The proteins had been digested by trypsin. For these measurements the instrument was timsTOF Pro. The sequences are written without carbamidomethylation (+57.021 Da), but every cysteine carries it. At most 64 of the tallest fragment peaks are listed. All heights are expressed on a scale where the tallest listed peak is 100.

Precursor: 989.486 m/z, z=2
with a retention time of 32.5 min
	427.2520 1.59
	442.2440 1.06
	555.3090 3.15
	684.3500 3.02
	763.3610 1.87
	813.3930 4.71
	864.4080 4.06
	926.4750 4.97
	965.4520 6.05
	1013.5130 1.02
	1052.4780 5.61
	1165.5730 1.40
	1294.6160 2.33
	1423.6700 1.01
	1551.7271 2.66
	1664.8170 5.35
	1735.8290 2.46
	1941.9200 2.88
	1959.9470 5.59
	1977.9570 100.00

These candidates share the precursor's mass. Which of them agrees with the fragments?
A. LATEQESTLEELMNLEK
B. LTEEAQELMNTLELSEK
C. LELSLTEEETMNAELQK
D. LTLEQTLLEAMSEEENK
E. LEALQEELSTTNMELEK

E, which is LEALQEELSTTNMELEK. b and y ions matched in the spectrum: 0 for A, 0 for B, 1 for C, 0 for D and 16 for E.

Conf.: very high
Peak identities: 763.36 y6 | 864.41 y7 +T | 965.45 y8 +T | 1052.48 y9 +S | 1165.57 y10 +L | 1294.62 y11 +E | 1423.67 y12 +E | 1551.73 y13 +Q | 1664.82 y14 +L | 1735.83 y15 +A | 427.25 b4 | 555.31 b5 +Q | 684.35 b6 +E | 813.39 b7 +E | 926.48 b8 +L | 1013.51 b9 +S | 1977.96 parent